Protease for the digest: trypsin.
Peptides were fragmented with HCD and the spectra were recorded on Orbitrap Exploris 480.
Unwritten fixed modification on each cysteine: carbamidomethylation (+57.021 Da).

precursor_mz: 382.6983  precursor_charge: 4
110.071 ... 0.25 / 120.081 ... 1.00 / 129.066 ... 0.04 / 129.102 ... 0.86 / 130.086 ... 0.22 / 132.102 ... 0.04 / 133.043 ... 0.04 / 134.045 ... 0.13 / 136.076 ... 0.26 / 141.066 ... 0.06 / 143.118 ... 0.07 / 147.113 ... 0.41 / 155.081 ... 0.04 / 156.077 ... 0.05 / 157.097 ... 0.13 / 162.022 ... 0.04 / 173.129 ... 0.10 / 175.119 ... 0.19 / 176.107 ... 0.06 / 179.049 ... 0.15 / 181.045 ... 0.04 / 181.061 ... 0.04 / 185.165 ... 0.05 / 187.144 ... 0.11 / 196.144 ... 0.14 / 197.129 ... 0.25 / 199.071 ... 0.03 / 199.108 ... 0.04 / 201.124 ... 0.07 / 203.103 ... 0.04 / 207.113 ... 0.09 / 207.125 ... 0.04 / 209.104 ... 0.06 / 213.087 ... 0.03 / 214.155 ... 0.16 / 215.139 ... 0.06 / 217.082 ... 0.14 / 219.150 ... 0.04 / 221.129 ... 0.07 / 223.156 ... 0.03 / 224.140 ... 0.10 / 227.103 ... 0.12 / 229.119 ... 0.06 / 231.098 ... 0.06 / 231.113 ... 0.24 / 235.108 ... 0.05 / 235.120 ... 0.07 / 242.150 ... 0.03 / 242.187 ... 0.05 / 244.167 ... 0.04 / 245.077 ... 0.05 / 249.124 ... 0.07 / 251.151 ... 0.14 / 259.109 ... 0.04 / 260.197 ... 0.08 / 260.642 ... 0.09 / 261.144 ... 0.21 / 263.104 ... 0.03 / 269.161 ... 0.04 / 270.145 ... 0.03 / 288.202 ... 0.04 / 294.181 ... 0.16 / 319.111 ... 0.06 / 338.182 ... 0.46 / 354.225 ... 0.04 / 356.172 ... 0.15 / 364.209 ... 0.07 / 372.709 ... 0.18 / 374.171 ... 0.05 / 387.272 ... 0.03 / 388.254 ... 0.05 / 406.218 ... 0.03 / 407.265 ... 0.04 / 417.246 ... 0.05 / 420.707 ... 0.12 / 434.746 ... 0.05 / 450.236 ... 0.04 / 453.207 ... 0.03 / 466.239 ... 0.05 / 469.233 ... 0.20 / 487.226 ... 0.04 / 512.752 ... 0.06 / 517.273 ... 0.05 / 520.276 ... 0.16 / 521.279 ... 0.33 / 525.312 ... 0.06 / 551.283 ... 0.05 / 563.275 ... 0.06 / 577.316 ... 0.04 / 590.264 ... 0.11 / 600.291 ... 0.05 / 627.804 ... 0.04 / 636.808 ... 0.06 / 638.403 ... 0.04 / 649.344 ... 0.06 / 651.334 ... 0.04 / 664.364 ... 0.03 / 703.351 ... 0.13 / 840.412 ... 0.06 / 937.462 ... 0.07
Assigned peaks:
175.119 → y1 +R
338.182 → y2 +Y
453.207 → y3 +D
590.264 → y4 +H
703.351 → y5 +L
235.120 → y5+++
840.412 → y6 +H
420.707 → y6++
937.462 → y7 +P
469.233 → y7++
512.752 → y8++ +S
563.275 → y9++ +T
636.808 → y10++ +F
157.097 → b2 +VG
627.804 → y10-H2O++
129.102 → a2
600.291 → int. PHLHD
110.071 → immonium H
120.081 → immonium F
136.076 → immonium Y
Proposed peptides:
  VGVFTSPHLHDYR [99%]
Modifications: none
Monoisotopic mass: 1526.7630 Da
Mass error: +0.7 ppm
Bonds covered: 11 of 12
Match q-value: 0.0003
Observed mass: 1526.764 Da